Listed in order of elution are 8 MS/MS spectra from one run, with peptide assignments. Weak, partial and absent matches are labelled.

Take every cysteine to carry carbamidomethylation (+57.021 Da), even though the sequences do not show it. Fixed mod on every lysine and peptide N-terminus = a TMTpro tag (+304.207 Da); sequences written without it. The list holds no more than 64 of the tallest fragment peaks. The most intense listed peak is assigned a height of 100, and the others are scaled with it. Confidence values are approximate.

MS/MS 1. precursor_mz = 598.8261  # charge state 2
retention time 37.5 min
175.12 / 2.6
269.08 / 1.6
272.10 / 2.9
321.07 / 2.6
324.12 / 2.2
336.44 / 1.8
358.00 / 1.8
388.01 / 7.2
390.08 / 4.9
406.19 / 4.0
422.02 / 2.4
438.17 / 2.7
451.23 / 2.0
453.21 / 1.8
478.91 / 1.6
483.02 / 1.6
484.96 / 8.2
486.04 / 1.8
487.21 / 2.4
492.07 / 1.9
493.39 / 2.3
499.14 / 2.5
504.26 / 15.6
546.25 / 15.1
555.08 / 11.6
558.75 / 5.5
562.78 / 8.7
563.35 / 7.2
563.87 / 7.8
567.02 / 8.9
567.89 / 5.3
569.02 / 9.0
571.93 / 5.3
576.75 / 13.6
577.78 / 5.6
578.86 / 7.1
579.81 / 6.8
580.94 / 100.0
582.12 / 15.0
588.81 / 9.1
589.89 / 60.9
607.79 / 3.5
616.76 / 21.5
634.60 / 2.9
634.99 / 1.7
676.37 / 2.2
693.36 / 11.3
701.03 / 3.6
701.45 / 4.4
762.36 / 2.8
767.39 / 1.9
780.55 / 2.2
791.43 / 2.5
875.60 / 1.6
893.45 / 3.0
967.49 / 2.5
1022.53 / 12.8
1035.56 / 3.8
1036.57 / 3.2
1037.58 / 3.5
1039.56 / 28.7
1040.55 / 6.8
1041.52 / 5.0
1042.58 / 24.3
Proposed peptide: TTGESIER
Confidence: fair
Annotated peaks: {"175.12": "y1", "406.19": "b1", "487.21": "y4-NH3", "504.26": "y4", "546.25": "b3-H2O", "589.89": "p-H2O++", "693.36": "b4", "762.36": "b5-H2O", "780.55": "b5", "791.43": "y7", "893.45": "b6", "1022.53": "b7"}

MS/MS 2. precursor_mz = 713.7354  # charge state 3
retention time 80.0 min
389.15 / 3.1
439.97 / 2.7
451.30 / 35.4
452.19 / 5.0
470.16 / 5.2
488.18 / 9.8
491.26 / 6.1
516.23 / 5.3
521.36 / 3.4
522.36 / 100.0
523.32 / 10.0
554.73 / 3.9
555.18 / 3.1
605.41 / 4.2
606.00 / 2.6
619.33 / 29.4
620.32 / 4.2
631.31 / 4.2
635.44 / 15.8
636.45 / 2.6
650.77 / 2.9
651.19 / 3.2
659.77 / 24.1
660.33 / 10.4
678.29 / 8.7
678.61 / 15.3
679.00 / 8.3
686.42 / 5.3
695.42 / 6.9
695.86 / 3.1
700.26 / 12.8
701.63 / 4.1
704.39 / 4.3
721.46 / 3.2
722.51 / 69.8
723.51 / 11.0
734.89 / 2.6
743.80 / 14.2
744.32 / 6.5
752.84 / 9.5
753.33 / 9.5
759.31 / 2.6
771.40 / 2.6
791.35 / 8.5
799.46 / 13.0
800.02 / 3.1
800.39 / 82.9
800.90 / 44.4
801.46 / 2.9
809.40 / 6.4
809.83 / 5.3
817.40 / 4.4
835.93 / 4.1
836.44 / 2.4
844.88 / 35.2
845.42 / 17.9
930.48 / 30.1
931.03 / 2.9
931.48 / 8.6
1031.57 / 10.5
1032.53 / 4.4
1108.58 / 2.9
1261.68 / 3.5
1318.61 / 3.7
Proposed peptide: unassigned

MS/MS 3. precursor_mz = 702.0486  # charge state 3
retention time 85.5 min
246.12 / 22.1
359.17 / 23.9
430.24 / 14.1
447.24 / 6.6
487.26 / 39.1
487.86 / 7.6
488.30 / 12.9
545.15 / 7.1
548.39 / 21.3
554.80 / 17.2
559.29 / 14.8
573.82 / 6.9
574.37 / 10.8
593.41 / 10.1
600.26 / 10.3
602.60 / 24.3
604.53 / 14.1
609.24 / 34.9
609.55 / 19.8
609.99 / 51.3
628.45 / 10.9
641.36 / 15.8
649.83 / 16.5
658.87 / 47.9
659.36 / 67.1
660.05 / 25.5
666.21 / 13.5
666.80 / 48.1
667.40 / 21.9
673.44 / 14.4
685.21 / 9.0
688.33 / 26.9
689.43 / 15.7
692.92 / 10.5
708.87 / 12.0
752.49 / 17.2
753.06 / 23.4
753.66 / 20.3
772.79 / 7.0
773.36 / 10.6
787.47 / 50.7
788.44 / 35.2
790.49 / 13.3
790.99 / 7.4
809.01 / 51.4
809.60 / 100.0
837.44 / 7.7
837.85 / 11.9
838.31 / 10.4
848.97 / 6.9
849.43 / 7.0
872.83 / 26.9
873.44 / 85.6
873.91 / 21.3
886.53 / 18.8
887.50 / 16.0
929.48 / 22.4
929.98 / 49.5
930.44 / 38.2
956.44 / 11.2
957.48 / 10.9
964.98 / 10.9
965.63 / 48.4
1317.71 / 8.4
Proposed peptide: none found

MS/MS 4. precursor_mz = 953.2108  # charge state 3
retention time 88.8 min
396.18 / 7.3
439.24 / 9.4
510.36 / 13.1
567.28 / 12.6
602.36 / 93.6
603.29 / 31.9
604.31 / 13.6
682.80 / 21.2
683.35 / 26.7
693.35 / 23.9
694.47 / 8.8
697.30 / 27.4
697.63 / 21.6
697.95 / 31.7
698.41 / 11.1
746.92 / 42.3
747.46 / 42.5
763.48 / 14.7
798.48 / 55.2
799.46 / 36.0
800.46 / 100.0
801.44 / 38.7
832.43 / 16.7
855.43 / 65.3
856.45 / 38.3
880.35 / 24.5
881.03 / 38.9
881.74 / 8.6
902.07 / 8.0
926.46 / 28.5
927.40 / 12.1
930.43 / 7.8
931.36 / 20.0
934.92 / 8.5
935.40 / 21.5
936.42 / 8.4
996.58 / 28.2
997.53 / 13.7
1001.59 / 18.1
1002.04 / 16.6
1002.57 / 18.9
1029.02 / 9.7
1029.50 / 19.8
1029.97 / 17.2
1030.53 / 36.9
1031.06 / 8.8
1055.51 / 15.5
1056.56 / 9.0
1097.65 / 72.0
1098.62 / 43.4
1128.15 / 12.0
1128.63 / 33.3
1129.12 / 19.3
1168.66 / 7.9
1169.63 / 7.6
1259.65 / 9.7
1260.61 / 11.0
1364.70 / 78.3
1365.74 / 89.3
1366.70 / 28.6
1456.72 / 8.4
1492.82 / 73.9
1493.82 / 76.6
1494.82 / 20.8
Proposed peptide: no reliable match

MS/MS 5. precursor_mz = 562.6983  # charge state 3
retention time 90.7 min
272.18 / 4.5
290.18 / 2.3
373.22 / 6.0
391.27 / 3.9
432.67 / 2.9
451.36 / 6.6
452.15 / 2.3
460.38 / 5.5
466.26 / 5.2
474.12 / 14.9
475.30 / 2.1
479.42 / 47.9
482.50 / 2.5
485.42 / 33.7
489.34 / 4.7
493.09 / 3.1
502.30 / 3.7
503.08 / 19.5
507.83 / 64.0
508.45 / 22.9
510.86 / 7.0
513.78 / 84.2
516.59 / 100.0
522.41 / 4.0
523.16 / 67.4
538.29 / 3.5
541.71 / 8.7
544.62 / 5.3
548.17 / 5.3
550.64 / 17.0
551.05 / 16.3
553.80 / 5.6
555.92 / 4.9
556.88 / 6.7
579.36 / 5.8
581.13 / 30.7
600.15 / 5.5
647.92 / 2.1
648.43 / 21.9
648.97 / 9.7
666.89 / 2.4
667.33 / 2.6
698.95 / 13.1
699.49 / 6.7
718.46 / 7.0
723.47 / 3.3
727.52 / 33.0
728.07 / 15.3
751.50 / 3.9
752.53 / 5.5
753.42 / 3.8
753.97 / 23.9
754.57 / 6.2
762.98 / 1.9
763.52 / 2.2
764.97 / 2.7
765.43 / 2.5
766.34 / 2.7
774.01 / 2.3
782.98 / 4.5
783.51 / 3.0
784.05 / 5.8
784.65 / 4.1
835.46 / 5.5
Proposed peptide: unidentified

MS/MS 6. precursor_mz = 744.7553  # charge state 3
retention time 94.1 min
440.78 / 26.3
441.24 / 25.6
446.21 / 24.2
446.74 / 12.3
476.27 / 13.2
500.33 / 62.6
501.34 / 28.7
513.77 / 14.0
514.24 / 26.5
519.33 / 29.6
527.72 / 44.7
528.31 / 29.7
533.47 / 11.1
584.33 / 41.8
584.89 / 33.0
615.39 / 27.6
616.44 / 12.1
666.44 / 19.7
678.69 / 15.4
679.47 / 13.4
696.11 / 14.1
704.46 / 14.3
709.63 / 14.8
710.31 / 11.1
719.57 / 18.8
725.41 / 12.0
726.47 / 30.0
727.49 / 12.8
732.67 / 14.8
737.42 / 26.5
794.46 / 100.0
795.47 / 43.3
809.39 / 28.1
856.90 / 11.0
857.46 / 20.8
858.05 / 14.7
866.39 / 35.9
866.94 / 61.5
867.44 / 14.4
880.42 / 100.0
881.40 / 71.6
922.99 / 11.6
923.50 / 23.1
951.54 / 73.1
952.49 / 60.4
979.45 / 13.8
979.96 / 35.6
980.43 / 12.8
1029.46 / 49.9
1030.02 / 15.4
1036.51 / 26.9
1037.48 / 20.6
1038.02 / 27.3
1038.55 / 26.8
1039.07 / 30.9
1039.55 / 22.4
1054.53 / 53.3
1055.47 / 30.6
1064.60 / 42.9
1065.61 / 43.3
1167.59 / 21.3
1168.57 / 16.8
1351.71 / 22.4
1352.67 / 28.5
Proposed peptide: no peptide assigned

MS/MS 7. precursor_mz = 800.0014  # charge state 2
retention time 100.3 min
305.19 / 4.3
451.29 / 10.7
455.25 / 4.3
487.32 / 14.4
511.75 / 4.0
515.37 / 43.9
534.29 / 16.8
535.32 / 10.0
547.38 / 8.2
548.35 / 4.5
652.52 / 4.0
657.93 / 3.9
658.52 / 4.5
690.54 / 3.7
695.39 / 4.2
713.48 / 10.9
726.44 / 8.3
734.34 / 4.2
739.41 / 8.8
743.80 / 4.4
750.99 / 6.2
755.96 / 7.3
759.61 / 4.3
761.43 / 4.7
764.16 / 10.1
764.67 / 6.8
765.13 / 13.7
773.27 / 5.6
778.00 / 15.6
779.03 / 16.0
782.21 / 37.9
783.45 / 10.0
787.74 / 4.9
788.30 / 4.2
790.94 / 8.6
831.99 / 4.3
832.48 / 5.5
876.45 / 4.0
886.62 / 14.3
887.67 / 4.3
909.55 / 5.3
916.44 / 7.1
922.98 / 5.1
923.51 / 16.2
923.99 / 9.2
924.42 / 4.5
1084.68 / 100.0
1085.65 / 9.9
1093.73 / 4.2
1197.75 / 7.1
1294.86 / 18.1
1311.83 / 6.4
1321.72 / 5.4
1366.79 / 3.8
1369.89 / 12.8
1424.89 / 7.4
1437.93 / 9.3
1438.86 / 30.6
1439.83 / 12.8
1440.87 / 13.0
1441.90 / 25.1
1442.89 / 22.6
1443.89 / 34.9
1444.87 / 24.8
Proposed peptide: no peptide assigned

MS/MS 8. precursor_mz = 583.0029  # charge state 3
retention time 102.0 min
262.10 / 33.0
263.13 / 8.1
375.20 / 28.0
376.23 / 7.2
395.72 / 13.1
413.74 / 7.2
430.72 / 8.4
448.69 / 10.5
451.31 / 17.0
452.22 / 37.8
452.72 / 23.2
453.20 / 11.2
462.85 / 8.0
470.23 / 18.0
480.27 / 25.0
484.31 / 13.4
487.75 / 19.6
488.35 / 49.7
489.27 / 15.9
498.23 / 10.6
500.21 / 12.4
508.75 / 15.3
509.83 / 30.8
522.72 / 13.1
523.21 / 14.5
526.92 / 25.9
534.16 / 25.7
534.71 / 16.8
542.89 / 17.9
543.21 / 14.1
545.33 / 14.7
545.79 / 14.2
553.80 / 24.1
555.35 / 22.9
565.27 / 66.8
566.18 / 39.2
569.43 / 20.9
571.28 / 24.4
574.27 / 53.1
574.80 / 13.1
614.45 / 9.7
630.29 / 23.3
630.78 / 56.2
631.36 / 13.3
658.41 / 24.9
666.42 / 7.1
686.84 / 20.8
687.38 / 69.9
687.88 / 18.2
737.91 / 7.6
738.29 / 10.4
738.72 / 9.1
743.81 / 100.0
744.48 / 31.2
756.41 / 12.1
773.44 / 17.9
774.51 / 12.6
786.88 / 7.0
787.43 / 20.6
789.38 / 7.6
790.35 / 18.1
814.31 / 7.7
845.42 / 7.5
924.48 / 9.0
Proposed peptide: GDIEALADAVLLSR
Confidence: good
PTMs: only the fixed ones
Calculated mass: 1745.9848 Da
Error: +1.2 ppm
Explained intensity: 34%
Backbone bonds with an ion: 7 of 13
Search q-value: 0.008
Annotated peaks: {"262.10": "y2", "375.20": "y3", "376.23": "y3 13C", "413.74": "y8-H2O++", "487.75": "b7++", "488.35": "y4", "489.27": "y4 13C", "545.33": "b8++", "630.78": "b10++", "658.41": "y6", "687.38": "b11++", "743.81": "b12++", "773.44": "y7", "786.88": "b13++", "790.35": "b5"}

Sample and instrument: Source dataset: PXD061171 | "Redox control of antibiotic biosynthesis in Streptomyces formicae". The sample is from Streptomyces formicae. Recorded for this sample: material: whole-cell biomass; medium: SFM agar; time: 5 days growth. Proteolysis: trypsin. The fragmentation method was CID, and the measurements were made on Orbitrap Eclipse. Fragment m/z values are accurate only to about 0.5.